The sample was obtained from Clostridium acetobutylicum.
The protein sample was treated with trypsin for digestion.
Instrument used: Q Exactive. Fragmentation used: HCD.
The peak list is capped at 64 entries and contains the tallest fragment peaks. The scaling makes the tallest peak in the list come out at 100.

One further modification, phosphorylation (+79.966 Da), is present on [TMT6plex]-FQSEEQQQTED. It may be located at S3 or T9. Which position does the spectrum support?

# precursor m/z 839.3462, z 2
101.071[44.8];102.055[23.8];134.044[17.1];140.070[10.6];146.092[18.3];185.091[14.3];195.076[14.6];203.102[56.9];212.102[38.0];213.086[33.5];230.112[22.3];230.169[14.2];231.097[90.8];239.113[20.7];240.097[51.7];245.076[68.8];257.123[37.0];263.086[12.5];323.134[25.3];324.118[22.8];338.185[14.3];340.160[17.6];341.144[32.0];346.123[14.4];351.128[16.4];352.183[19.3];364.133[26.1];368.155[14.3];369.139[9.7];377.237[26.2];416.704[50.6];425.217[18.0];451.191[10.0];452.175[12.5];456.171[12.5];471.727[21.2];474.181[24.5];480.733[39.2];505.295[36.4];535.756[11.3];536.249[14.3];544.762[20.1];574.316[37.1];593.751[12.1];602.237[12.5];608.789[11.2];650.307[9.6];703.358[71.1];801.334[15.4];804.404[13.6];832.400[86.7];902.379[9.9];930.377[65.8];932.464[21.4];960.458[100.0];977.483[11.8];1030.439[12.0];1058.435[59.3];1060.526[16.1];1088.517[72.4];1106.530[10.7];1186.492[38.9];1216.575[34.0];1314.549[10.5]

Site assignment: S3 ([TMT6plex]-FQS[Phospho]EEQQQTED). Checked against b(5) at 930.377, b(6) at 1058.435 and b(7) at 1186.492: S3 fits, no fit for T9.

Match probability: 99%
Interpreted peaks: b(6)-H3PO4 = 960.458, int. TE = 231.097, b(5)-H3PO4 = 832.400, b(7)-H3PO4 = 1088.517, b(4)-H3PO4 = 703.358, y(2)-H2O = 245.076, b(5) = 930.377, b(6) = 1058.435, int. TE-CO = 203.102, imm(Q) = 101.071, b(7) = 1186.492, int. QT-H2O = 212.102, b(3)-H3PO4 = 574.316, int. QQ = 257.123, b(2) = 505.295, b(8)-H3PO4 = 1216.575, int. TE-H2O = 213.086, b(1) = 377.237, y(3) = 364.133, y(4)-H2O = 474.181, imm(E) = 102.055, int. QT = 230.112, y(1) = 134.044, b(4) = 801.334, y(3)-H2O = 346.123, cleaved tag = 230.169, y(5)-H2O = 602.237, y(2) = 263.086, a(6) = 1030.439, b(8) = 1314.549, a(5) = 902.379